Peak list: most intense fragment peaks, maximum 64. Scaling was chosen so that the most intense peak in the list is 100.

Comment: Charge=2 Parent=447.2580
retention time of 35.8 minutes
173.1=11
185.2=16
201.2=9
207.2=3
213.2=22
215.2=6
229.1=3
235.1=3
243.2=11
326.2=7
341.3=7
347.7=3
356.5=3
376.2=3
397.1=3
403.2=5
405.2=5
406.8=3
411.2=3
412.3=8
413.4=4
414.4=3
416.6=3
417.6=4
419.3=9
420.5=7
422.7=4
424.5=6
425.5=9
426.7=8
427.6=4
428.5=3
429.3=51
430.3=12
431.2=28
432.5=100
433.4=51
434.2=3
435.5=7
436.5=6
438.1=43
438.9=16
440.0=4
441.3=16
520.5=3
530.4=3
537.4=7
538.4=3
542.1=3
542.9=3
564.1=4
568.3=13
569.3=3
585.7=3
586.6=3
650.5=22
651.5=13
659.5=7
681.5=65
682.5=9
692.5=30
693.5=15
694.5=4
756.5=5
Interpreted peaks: 405.2 [y3 +ETR], 568.3 [y4 +Y], 681.5 [y5 +L], 213.2 [b2 +LV], 326.2 [b3 +L], 185.2 [a2], 438.1 [precursor-H2O^2], 569.3 [y4 isotope], 682.5 [y5 isotope]
Top hit: LVLYETR
Est. probability: 60%

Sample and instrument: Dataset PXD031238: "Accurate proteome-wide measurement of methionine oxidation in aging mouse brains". This one is from Mus musculus. The protease here was trypsin. Recorded with CID fragmentation (instrument: Orbitrap Fusion Lumos). The fragment scans are low resolution (about ±0.5 m/z).